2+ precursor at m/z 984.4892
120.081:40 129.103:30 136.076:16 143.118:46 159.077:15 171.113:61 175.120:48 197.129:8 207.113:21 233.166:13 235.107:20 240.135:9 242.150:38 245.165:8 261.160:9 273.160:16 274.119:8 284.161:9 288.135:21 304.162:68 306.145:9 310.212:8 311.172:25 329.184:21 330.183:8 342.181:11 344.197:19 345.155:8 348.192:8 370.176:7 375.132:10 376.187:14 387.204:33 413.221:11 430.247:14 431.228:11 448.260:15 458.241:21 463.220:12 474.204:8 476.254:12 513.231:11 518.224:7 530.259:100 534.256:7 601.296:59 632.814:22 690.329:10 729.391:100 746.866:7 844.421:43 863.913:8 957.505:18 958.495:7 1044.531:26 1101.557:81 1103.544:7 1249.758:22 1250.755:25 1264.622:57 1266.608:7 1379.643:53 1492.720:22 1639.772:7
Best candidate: GLASFLDYGSIDKAPEER (secure, 99%)
Modified residues: none
Mass error: +0.1 ppm
Bonds covered: 15 of 17
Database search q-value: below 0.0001
Protein match: Elongation factor Tu (NCU03737, Q1K7X3)
Precursor neutral mass: 1966.964 Da
Residues the ladder does not order: G1-L2, P15-E16
Marked peaks: {"y1 +R": 175.120, "y2 +E": 304.162, "y4 +PE": 530.259, "y5 +A": 601.296, "y6 +K": 729.391, "y7 +D": 844.421, "y8 +I": 957.505, "y9 +S": 1044.531, "y10 +G": 1101.557, "y11 +Y": 1264.622, "y11^2": 632.814, "y12 +D": 1379.643, "y12^2": 690.329, "y13 +L": 1492.720, "y13^2": 746.866, "y15^2 +SF": 863.913, "b2 +GL": 171.113, "b3 +A": 242.150, "b4 +S": 329.184, "b5 +F": 476.254, "y4-17": 513.231, "b4-18": 311.172, "b5-18": 458.241, "a2": 143.118, "a5": 448.260, "internal AS": 159.077, "internal SF-28": 207.113, "internal FL-28": 233.166, "internal SF": 235.107, "internal FL": 261.160, "internal ASF-18": 288.135, "internal ASF": 306.145, "internal SFL-18": 330.183, "internal SFL": 348.192, "internal FLD": 376.187, "internal SFLD": 463.220, "immonium F": 120.081, "immonium Y": 136.076}

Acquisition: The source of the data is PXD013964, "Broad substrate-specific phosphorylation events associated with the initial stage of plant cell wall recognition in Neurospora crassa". Material from Neurospora crassa was analysed. Sample details: strain: FGSC 2489; genotype: wild type; medium: Vogel's salts, pre-grown on 2% sucrose; treatment: D-xylose; dose: 2 mM; time: 2 minute. Enzyme used for proteolysis: trypsin. Data acquired on Q Exactive.